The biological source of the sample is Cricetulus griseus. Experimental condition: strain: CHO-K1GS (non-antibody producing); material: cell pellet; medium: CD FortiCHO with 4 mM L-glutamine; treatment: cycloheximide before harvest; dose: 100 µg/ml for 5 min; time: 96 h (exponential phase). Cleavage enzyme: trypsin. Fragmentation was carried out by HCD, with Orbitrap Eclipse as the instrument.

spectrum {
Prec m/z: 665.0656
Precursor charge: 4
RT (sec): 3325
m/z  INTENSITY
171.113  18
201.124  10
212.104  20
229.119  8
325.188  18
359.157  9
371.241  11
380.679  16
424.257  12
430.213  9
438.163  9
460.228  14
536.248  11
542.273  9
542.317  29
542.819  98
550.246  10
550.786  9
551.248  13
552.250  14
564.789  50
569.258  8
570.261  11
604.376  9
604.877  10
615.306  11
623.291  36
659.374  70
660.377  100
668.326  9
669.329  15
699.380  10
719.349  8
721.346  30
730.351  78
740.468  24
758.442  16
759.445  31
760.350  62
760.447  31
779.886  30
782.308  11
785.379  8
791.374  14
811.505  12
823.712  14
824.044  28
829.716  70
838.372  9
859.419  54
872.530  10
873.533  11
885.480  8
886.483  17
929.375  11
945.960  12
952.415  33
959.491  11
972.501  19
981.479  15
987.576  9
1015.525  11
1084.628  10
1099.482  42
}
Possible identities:
1. GIDSEGHAANFVETEQIVHYNGNR, probability 0.99
Calculated mass: 2656.2266 Da; Share of listed intensity explained: 44%; Backbone bonds with an ion: 16 of 23; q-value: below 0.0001; Observed mass: 2656.233 Da; Order not shown by the fragments: G1-I2, S4-E5, G6-H7, E13-T14, N21-R24
Assignments:
460.228 y4
623.291 y5
760.350 y6
380.679 y6++
859.419 y7
430.213 y7++
972.501 y8
550.786 y9++
615.306 y10++
730.351 y12++
779.886 y13++
945.960 y16++
981.479 y17++
719.349 y19+++
791.374 y21+++
829.716 y22+++
171.113 b2
838.372 b9
952.415 b10
1099.482 b11
550.246 b11++
542.273 y9-NH3++
721.346 y12-H2O++
201.124 ID-CO internal
229.119 ID internal
359.157 TEQ internal
Probably co-isolated: EDPNLVPSITNK/2 at m/z 663.85, with b5 569.258, y6 659.374, b6 668.326, y7 758.442